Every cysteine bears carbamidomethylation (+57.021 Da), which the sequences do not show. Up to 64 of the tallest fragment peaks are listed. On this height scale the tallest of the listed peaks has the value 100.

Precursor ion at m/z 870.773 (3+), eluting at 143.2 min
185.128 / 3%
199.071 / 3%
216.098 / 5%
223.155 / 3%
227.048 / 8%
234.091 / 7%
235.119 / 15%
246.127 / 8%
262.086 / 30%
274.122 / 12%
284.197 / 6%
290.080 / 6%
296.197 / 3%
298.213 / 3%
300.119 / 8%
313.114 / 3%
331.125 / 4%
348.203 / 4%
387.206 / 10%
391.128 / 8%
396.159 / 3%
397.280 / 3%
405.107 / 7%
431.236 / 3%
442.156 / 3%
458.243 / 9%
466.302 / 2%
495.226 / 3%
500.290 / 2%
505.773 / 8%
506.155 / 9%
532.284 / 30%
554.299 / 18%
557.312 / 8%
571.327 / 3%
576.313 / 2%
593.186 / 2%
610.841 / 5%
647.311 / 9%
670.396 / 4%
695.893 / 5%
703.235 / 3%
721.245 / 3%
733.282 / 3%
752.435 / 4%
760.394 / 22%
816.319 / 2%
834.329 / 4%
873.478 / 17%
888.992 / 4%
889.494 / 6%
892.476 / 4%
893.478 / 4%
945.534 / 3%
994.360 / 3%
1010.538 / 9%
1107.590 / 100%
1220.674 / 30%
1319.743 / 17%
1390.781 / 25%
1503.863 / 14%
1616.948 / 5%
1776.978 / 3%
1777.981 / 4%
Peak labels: y5 = 431.24; y6 = 532.28; y7 = 647.31; y8 = 760.39; y9 = 873.48; y10 = 1010.54; y10++ = 505.77; y11 = 1107.59; y11++ = 554.30; y12 = 1220.67; y12++ = 610.84; y13 = 1319.74; y14 = 1390.78; y14++ = 695.89; y15 = 1503.86; y15++ = 752.44; y16 = 1616.95; y17 = 1776.98; y17++ = 888.99; y18++ = 945.53; b2 = 262.09; b3 = 391.13; b4 = 506.16; b5 = 593.19; b6 = 721.25; b7 = 834.33; b8 = 994.36; b6-H2O = 703.24; b7-H2O = 816.32; a2 = 234.09; internal IA = 185.13; internal SQ = 216.10; internal PH = 235.12; internal LC-CO = 246.13; internal LC = 274.12; internal IAV = 284.20; internal CE = 290.08; internal IIA = 298.21; internal DSQ-H2O = 313.11; internal DSQ = 331.13; internal LPH = 348.20; internal LCI = 387.21; internal IIAV = 397.28; internal CED = 405.11; internal CIIA = 458.24; internal LCII = 500.29; internal PHILD = 576.31; y17++ isotope = 889.49; y17 isotope = 1777.98
Candidates:
- TCEDSQLCIIAVLPHILDTGAAGR | high, 99%
Calculated mass: 2609.2942 Da; Bonds covered: 18 of 23; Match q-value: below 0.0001; Protein match: Protein disulfide-isomerase A6 (pdia6, A0A8P4GEN7); Location: 299-322; Neutral mass: 2609.297 Da; Order not fixed by the main ion series: T1-C2, G20-R24

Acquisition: Species of origin: Dicentrarchus labrax. The sample: material: liver; time: 85 days of feeding. Proteolysis: trypsin. Instrument of acquisition: Q Exactive.